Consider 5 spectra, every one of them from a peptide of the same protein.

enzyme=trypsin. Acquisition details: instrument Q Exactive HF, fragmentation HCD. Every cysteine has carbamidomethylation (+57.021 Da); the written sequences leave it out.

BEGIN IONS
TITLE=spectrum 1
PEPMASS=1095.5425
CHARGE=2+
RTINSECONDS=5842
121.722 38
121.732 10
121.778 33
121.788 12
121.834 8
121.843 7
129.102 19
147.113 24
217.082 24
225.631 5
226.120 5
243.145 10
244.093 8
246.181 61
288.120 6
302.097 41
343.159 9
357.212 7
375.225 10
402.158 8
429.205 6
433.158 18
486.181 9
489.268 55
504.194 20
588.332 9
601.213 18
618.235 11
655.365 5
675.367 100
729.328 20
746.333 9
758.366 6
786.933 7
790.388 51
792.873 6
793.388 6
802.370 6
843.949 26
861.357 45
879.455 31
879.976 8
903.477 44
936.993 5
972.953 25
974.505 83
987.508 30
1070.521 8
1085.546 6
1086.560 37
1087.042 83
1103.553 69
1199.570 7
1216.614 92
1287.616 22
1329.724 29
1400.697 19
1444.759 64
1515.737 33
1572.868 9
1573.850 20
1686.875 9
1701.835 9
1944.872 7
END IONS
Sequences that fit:
1. SETDANKDLLEALDSVNEVK: 99%
Assignments:
y1 147.113
y2 246.181
y3 375.225
y4 489.268
y5 588.332
y6 675.367
y7 790.388
y8 903.477
y9 974.505
y10 1103.553
y12 1329.724
y13 1444.759
y14 1572.868
y14^2 786.933
y15 1686.875
y15^2 843.949
y16^2 879.455
y17^2 936.993
y18^2 987.508
b2 217.082
b4 433.158
b5 504.194
b6 618.235
b7 746.333
b8 861.357
b12 1287.616
b13 1400.697
b14 1515.737
b14^2 758.366
b16 1701.835
b18 1944.872
b18^2 972.953
y1-H2O 129.102
y3-H2O 357.212
y10-H2O 1085.546
b5-H2O 486.181
b6-NH3 601.213
b15-H2O^2 792.873
p-NH3^2 1087.042
int NK 243.145
int NE 244.093
int TDA 288.120
int VNE 343.159

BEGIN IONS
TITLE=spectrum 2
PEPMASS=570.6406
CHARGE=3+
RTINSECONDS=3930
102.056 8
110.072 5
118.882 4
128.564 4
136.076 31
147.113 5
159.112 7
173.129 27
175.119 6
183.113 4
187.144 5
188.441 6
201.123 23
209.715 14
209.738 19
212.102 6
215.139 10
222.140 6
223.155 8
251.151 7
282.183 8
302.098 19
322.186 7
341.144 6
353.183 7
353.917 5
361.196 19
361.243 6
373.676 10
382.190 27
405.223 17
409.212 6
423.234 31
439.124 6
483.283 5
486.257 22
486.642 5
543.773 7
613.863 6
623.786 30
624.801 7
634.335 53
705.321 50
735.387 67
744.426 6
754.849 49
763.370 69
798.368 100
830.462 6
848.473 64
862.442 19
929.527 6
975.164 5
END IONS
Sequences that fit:
1. HIATPNEVLTSGETIK: 99%
Assignments:
y1 147.113
y3 361.243
y7 735.387
y8 848.473
b2 251.151
b3 322.186
b4 423.234
b6 634.335
b7 763.370
b7^2 382.190
b8 862.442
y8-H2O 830.462
y9-H2O 929.527
b4-H2O 405.223
b7-NH3^2 373.676
a2 223.155
int LT-CO 187.144
int PN 212.102
int LT 215.139
int PNE 341.144
Imm-E 102.056
Imm-H 110.072

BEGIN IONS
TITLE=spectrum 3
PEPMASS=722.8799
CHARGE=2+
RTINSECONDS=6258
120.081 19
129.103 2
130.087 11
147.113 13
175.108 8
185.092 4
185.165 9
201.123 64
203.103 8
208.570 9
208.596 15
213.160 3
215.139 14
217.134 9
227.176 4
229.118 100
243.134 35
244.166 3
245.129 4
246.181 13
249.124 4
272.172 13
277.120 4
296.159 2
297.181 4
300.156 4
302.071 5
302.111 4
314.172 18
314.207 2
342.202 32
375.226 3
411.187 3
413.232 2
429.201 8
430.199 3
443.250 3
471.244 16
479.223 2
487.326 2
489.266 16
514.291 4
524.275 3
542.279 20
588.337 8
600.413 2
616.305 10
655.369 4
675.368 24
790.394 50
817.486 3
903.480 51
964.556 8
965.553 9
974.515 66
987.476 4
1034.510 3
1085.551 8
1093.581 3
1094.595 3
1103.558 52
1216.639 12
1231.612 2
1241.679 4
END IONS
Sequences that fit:
1. DLLEALDSVNEVK: 99%
Assignments:
y1 147.113
y2 246.181
y3 375.226
y4 489.266
y5 588.337
y6 675.368
y7 790.394
y8 903.480
y9 974.515
y10 1103.558
y11 1216.639
b2 229.118
b3 342.202
b4 471.244
b5 542.279
b6 655.369
y1-H2O 129.103
y1-NH3 130.087
y10-H2O 1085.551
b5-H2O 524.275
a2 201.123
a3 314.207
a4 443.250
a5 514.291
int LE-CO 215.139
int LL 227.176
int LE 243.134
int LEA-H2O 296.159
int ALD 300.156
int LEA 314.172

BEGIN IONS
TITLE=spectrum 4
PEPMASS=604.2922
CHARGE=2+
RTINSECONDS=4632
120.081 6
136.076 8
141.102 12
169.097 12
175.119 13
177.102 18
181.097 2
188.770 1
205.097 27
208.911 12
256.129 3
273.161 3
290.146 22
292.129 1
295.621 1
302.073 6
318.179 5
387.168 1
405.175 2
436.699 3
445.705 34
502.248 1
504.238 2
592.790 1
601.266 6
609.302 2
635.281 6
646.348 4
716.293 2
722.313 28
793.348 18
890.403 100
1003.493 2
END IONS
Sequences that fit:
1. GFIPASMVDDR: 99%
Assignments:
y1 175.119
y2 290.146
y3 405.175
y4 504.238
y5 635.281
y6 722.313
y7 793.348
y8 890.403
y8^2 445.705
y9 1003.493
y9^2 502.248
b2 205.097
b3 318.179
y8-H2O^2 436.699
a2 177.102
int PA-CO 141.102
int PA 169.097
int PAS 256.129
int PASM 387.168
int PASMVD 601.266
Imm-F 120.081

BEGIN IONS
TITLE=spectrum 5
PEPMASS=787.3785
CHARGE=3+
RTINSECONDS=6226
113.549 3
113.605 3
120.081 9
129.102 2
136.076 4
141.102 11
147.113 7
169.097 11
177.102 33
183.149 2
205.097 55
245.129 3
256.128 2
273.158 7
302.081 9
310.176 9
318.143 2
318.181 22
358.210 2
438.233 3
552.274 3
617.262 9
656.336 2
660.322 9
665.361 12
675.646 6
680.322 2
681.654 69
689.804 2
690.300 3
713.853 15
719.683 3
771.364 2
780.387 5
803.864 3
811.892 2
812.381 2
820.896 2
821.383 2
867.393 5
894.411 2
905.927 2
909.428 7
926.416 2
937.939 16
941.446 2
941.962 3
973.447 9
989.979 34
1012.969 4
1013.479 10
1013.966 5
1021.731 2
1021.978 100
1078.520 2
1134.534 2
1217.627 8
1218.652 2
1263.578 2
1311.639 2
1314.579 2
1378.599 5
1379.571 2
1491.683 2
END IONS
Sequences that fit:
1. GFIPASM(+15.99)VDDRFVEDLNQYK: 99%
Assignments:
y1 147.113
y2 310.176
y3 438.233
y4 552.274
y5 665.361
y6 780.387
y7 909.428
y10^2 656.336
y11^2 713.853
y12^2 771.364
y13^2 820.896
y14^2 894.411
y15^2 937.939
y16^2 973.447
y17^2 1021.978
y17^3 681.654
y18^2 1078.520
b2 205.097
b3 318.181
y1-H2O 129.102
y13-H2O^2 811.892
y13-NH3^2 812.381
y15-CH4SO^2 905.927
y16-CH4SO^2 941.446
y17-CH4SO^2 989.979
y17-H2O^2 1012.969
a2 177.102
int PA-CO 141.102
int PA 169.097
int PAS 256.128
int FIP 358.210
int PASM(+15.99)VD 617.262
Imm-F 120.081
Imm-Y 136.076
y17-H2O^2 iso1 1013.479

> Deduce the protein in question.
30S ribosomal protein S1 (BSQ49_06375, A0A3S6QPJ1, Liquorilactobacillus hordei).

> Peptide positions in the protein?
SETDANKDLLEALDSVNEVK (2-21), DLLEALDSVNEVK (9-21), GFIPASMVDDR (138-148), GFIPASMVDDRFVEDLNQYK (138-157), HIATPNEVLTSGETIK (322-337).

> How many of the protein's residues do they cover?
The coverage comes to 56 of 401 residues, or 14%.